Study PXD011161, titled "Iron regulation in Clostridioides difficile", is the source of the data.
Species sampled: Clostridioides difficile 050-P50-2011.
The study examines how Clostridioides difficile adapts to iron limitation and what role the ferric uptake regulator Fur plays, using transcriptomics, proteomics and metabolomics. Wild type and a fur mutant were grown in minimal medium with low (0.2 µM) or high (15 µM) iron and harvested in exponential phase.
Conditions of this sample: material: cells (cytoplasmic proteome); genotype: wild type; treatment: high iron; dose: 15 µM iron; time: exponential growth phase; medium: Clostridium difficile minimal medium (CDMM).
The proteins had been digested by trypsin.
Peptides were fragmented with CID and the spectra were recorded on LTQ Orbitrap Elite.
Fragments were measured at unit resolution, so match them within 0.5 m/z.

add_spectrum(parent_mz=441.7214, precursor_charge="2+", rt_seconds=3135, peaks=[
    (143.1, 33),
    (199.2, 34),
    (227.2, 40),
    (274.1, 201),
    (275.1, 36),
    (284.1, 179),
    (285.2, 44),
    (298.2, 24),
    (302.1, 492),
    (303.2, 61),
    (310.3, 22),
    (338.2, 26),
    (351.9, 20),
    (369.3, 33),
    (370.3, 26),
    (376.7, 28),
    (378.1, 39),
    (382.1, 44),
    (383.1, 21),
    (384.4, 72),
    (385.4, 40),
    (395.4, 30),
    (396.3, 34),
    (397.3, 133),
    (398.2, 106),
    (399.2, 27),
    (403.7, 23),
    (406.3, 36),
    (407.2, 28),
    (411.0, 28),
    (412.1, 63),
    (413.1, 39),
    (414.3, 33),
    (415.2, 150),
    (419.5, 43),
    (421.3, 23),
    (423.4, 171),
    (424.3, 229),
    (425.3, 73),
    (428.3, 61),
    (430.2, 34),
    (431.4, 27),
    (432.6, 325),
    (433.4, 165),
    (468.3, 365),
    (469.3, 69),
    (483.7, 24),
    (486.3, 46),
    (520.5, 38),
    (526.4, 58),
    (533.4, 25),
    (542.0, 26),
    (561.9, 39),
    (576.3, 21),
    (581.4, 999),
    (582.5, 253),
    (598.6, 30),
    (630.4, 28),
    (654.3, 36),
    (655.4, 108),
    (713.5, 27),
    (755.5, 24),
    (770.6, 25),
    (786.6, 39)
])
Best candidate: DWLASYK
Estimated probability: 95%
Elemental formula: C42H59N9O12 | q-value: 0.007 | Observed mass: 881.428 Da
Annotated peaks: 274.1 a2, 284.1 b2-H2O, 302.1 b2, 310.3 y2, 397.3 y3, 415.2 b3, 432.6 parent-H2O(2+), 468.3 y4, 469.3 y4+i, 486.3 b4, 581.4 y5, 582.5 y5+i